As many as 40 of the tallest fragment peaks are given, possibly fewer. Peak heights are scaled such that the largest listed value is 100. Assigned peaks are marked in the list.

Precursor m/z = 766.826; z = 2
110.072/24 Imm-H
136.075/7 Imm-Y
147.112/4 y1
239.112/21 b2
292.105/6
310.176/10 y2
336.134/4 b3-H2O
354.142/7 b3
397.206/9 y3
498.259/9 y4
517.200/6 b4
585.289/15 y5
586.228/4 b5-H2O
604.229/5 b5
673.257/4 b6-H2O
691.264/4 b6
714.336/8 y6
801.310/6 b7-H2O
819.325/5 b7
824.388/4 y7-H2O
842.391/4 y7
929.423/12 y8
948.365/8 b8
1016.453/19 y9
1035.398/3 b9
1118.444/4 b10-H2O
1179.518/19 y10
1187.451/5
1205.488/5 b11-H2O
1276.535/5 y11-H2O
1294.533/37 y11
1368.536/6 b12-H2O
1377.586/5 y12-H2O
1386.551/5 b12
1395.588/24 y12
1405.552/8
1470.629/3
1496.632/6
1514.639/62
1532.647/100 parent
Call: HTDYSSQESTSYK - very strong, 99%
Mods: none | Chemical formula: C64H93N17O27 | Calculated mass: 1531.6427 Da | Backbone bonds with an ion: 12 of 12 | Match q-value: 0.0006 | Precursor neutral mass: 1531.637 Da

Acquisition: Proteins were subjected to digestion with trypsin. Which instrument? TripleTOF 5600.